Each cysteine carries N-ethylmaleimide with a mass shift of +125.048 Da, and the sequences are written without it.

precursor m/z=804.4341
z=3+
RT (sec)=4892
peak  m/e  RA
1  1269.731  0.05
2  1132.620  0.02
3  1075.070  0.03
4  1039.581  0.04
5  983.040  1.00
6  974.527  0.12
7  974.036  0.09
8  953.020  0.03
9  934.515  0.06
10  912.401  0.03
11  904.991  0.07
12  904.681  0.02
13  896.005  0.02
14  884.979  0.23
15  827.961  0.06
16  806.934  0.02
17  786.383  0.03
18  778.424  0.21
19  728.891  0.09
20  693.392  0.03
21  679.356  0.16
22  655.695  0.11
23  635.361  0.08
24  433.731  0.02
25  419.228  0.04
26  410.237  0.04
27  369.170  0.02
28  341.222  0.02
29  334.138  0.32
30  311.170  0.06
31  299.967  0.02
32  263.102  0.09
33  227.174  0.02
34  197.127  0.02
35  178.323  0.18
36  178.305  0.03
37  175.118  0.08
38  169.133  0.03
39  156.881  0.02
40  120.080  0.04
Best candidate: FDALPVNVVVPQTFNERPGRR 99%
Modified residues: none | Molecular formula: C108H171N33O30 | Precursor mass error: -2.7 ppm | Share of listed intensity explained: 76% | Cleavages seen: 11 of 20 | Measured neutral mass: 2410.280 Da | Cleavage: one end was not made by the enzyme
Identified fragments:
175.12  y1+
679.36  y11++
728.89  y12++
778.42  y13++
827.96  y14++
884.98  y15++
934.52  y16++
983.04  y17++
1039.58  y18++
693.39  y18+++
1132.62  y20++
263.10  b2+
334.14  b3+
974.04  y17-H2O++
974.53  y17-NH3++
169.13  internal-PV-CO
197.13  internal-PV
311.17  internal-PVN
410.24  internal-PVNV
120.08  immonium F

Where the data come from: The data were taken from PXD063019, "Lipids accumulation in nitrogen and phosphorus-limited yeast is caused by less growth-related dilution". The study covers Yarrowia lipolytica and Rhodotorula toruloides. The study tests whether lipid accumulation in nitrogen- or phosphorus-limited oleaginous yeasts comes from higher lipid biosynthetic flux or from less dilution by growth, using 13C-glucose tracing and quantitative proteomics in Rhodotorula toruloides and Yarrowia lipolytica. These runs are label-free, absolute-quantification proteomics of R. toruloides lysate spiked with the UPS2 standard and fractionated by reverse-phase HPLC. Conditions of this sample: strain: IFO0880; material: cells; method: label-free data-dependent acquisition, Orbitrap Fusion Lumos. The protease here was trypsin. Tandem mass spectra were obtained by HCD.